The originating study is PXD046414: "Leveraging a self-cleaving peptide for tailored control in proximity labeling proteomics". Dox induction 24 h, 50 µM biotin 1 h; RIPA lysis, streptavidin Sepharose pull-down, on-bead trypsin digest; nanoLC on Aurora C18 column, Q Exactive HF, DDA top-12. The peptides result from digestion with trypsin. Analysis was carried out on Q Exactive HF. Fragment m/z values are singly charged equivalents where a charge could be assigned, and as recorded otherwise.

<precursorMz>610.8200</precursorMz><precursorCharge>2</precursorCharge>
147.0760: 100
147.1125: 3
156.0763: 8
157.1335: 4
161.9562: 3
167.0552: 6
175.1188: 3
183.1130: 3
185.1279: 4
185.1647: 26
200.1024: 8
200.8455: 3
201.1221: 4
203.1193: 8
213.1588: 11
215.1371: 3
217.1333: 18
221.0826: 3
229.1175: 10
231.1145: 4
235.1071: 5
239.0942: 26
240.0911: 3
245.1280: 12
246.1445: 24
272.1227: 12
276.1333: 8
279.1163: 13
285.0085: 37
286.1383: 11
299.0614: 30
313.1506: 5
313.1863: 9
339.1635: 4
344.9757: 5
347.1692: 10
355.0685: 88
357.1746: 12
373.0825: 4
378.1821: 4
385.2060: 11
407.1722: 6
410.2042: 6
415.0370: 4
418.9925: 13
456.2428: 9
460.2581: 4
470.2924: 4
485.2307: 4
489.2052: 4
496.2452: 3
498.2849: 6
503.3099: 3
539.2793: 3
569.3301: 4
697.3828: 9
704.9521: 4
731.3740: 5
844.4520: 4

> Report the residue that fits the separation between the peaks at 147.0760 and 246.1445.
Spacing 99.0685 -> valine (V), residue mass 99.0684.

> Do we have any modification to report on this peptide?
None to report.

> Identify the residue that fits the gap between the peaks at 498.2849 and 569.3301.
The separation is 71.0452, consistent with alanine (A) at residue mass 71.0371.

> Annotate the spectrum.
ion	m/z
y1	147.0760
a2	185.1647
b2	213.1588
y2-NH3	229.1175
y2	246.1445
internal VGD	272.1227
internal GDL	286.1383
internal LAQ	313.1863
internal AQF	347.1692
internal GDLA	357.1746
internal FMV	378.1821
b4	385.2060
internal QFM	407.1722
a5	470.2924
b5	498.2849
b6	569.3301
b7	697.3828
b8	844.4520

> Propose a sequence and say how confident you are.
IVGDLAQFMVQ (confident)